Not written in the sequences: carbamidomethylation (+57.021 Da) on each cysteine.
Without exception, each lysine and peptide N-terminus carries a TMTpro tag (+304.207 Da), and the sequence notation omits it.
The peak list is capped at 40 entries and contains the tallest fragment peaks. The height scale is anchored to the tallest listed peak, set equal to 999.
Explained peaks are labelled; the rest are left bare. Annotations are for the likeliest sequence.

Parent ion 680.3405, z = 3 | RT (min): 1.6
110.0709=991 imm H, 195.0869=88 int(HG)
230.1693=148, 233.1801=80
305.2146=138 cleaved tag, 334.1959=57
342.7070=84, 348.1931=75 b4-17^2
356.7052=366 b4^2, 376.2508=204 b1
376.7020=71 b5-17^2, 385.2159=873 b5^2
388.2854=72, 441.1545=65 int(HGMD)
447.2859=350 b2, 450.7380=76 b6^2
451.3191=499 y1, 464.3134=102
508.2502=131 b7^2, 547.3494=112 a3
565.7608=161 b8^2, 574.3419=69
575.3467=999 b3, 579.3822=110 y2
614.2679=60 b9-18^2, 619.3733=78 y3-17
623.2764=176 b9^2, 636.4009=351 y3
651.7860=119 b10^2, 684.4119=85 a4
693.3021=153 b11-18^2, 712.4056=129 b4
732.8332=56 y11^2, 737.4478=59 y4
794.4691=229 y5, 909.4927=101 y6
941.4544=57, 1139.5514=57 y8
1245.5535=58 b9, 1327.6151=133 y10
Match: AAQHGMDDDGTGQK (99%)
Modifications: only the fixed ones
Chemical formula: C71[13C]14H137N21[15N]4O30S
Monoisotopic mass: 2038.0035 Da
Precursor mass error: -1.9 ppm
Intensity explained: 91%
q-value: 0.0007
Protein match: Gelsolin (GSN, P06396)
Termini: one end was not made by the enzyme
Residues the ladder does not order: none

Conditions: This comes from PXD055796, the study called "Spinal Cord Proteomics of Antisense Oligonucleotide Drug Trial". Organism of origin: Homo sapiens. Sample details: run type: fraction series; material: spinal cord tissue; extract: high-pH reversed-phase peptide fraction; fraction: 49. Digested with trypsin. Peptides were fragmented with HCD and the spectra were recorded on Orbitrap Astral.